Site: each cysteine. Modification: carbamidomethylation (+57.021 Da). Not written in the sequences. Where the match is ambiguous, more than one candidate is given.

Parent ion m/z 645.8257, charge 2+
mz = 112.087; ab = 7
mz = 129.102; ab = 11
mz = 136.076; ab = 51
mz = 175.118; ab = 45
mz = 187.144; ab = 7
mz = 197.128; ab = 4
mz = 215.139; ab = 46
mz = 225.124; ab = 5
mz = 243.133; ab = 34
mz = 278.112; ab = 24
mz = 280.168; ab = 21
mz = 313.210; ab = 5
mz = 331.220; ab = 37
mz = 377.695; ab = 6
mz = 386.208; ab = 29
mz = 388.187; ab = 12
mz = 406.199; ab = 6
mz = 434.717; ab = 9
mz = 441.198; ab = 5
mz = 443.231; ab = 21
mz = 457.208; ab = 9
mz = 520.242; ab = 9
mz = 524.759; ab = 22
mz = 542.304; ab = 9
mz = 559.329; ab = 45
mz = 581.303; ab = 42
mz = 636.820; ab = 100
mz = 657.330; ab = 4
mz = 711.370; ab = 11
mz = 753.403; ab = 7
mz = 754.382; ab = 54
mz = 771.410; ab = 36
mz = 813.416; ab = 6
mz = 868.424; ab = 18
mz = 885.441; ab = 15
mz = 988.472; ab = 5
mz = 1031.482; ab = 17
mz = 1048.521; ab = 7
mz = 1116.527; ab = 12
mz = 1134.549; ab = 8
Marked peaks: parent-H2O²⁺ = 636.820 | y6-NH3 = 754.382 | imm. Y = 136.076 | a2 = 215.139 | y4 = 559.329 | y1 = 175.118 | y9²⁺ = 581.303 | y2 = 331.220 | y6 = 771.410 | b2 = 243.133 | y6²⁺ = 386.208 | int. YN = 278.112 | y8²⁺ = 524.759 | y7²⁺ = 443.231 | y7-NH3 = 868.424 | y8-NH3 = 1031.482 | b9 = 1116.527 | b3-H2O = 388.187 | y4-NH3 = 542.304 | y7-NH3²⁺ = 434.717 | b4 = 520.242 | y6-H2O = 753.403 | y8 = 1048.521 | imm. R-NH3 = 112.087 | y6-NH3²⁺ = 377.695 | b3 = 406.199 | y2-H2O = 313.210 | b2-H2O = 225.124 | int. PDVE = 441.198 | y5-NH3 = 657.330
Proposed sequence: ELYNPDVERR [near certain]
Mods: none
Theoretical neutral mass: 1289.6364 Da
Error: +0.3 ppm
Backbone bonds with an ion: 7 of 9
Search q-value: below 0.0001
Source protein: Isoleucine--tRNA ligase, cytoplasmic (SMACR_07812, A0A8S8ZH26)
Location: 809-818
Taxon: Sordaria macrospora
Neutral mass: 1289.637 Da

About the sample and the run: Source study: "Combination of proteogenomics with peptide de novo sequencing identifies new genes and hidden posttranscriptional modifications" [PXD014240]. Biological source: Sordaria macrospora. Conditions of this sample: strain: R19027 (wild type); genotype: wild type; genome: PRJNA391581; material: mycelium; time: 7 days; medium: BMM liquid medium; method: trypsin digestion, pH 8. enzyme=trypsin.